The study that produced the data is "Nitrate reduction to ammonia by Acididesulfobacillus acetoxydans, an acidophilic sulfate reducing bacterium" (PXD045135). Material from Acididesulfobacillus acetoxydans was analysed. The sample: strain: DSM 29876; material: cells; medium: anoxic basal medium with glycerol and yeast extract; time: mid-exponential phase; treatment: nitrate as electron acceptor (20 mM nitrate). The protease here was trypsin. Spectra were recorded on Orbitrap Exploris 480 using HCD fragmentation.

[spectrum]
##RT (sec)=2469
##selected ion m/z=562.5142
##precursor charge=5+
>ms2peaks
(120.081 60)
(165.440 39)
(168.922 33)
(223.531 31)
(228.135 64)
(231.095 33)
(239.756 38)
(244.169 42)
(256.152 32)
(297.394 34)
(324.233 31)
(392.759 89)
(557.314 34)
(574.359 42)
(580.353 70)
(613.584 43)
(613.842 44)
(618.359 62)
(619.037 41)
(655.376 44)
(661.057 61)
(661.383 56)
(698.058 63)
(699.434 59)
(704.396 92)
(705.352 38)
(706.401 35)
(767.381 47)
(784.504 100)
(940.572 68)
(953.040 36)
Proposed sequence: GGLLQETEQDLLDKFSLHPLATKVR
Estimated confidence: low
Precursor neutral mass: 2807.535 Da
Annotation: imm(F) 120.081; b3 228.135; y7^2 392.759; y5 574.359; y16^3 618.359; y17^3 661.057; y7 784.504